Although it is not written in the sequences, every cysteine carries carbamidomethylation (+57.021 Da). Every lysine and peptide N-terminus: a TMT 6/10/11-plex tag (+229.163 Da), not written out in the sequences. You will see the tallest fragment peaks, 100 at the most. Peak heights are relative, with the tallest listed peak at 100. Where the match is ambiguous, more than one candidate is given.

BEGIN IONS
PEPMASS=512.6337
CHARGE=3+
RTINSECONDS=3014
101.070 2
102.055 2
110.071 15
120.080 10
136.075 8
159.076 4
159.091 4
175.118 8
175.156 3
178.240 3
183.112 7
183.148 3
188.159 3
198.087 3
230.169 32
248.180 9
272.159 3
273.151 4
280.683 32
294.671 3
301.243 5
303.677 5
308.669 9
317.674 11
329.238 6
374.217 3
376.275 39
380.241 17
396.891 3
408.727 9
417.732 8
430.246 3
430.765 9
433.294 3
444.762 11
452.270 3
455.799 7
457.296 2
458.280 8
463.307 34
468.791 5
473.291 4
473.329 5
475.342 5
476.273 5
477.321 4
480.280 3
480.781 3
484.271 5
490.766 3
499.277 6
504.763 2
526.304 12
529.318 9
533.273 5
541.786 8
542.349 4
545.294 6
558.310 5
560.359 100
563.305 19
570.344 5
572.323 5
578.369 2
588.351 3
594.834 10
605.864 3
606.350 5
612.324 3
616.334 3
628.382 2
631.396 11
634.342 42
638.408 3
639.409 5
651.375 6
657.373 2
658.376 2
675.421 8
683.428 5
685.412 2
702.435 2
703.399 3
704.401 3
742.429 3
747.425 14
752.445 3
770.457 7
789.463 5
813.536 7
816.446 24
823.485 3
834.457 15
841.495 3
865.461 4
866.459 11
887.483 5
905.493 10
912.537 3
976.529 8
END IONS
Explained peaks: 376.275 (y1), 463.307 (y2), 560.359 (y3), 280.683 (y3²⁺), 631.396 (y4), 702.435 (y5), 789.463 (y6), 329.238 (b1), 476.273 (b2), 563.305 (b3), 634.342 (b4), 747.425 (b5), 834.457 (b6), 905.493 (b7), 976.529 (b8), 542.349 (y3-H2O), 685.412 (y5-NH3), 545.294 (b3-H2O), 570.344 (b4-CH4SO), 616.334 (b4-H2O), 683.428 (b5-CH4SO), 770.457 (b6-CH4SO), 816.446 (b6-H2O), 841.495 (b7-CH4SO), 887.483 (b7-H2O), 912.537 (b8-CH4SO), 301.243 (a1), 606.350 (a4), 159.076 (SA internal), 272.159 (SAL internal), 230.169 (cleaved tag)
Top candidate: VM[+15.9949]SALSAAPSK (high)
PTMs: oxidation on M2
Formula: C61[13C]8H120N14[15N]2O20S
Calculated monoisotopic mass: 1534.8795 Da
Precursor error: -0.1 ppm
Share of listed intensity explained: 55%
Backbone bonds with an ion: 10 of 10
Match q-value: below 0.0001
Measured neutral mass: 1534.879 Da

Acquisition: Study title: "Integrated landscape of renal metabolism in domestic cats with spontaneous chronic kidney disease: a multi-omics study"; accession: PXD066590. Source organism: Felis catus. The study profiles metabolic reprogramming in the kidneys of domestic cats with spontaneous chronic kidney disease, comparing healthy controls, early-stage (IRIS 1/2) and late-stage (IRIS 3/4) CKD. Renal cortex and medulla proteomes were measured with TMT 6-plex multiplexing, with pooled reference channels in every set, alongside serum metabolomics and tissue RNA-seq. Conditions of this sample: material: kidney cortex. For digestion, trypsin was used. The measurements were made on Orbitrap Fusion Lumos.